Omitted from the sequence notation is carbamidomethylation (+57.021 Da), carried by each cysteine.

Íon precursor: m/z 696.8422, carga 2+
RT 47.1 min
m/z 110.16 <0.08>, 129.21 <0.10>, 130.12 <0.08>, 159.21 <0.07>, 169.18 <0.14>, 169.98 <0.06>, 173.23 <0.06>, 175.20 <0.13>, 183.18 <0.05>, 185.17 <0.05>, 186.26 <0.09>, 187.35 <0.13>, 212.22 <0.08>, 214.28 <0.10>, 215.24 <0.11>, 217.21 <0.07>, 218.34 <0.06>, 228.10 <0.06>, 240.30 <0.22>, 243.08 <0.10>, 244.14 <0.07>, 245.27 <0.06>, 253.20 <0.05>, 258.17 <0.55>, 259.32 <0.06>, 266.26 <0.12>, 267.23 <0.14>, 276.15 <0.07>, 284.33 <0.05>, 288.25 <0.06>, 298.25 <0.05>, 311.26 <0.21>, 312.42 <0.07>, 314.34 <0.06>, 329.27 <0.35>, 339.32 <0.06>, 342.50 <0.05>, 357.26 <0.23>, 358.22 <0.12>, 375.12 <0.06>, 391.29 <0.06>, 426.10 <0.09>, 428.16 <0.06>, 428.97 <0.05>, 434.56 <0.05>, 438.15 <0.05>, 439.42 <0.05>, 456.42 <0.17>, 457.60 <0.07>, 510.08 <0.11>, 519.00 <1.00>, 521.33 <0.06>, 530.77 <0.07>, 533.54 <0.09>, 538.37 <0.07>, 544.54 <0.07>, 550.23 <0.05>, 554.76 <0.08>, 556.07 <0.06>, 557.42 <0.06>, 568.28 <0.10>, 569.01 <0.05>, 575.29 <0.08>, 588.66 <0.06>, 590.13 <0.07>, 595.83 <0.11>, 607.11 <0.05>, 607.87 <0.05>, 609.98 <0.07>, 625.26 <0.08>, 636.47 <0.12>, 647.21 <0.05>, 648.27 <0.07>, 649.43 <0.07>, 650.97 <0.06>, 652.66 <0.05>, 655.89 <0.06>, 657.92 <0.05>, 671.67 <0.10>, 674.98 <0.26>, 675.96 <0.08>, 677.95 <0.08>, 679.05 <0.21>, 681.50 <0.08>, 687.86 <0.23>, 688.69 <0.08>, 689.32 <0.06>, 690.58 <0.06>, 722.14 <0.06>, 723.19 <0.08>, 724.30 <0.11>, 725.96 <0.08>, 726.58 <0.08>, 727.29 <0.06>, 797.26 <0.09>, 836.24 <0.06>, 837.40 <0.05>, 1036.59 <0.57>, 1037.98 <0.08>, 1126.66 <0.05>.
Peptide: EGAVPAAATSFSER (almost certain)
PTMs: none
Formula: C59H93N17O22
Theoretical neutral mass: 1391.6681 Da
Precursor error: +1.2 ppm
Explained intensity: 38%
Bond coverage: 6 of 13
Protein match: Sterile alpha motif domain-containing protein 11 (Samd11, Q1RNF8)
Position in protein: 138-151
Organism: Mus musculus
Stretches of unproven order: E1-A3, P5-T9, S12-E13
Fragment assignments: 159.21 a_2, 169.18 b_2-H2O, 175.20 y_1, 240.30 b_3-H2O, 258.17 b_3, 329.27 a_4, 339.32 b_4-H2O, 357.26 b_4, 391.29 y_3, 519.00 y_10++, 521.33 y_4-NH3, 538.37 y_4, 568.28 y_11++ or a_7, 625.26 y_5, 649.43 b_8-H2O, 687.86 p-H2O++, 1036.59 y_10

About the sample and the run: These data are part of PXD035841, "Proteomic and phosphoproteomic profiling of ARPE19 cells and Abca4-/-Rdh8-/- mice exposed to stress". Species in the dataset: Homo sapiens and Mus musculus. Digestion of the proteins employed trypsin. Mass spectrometer: Orbitrap Fusion Lumos. Fragmentation method: HCD. Low-resolution MS/MS; allow 0.5 m/z on fragment masses.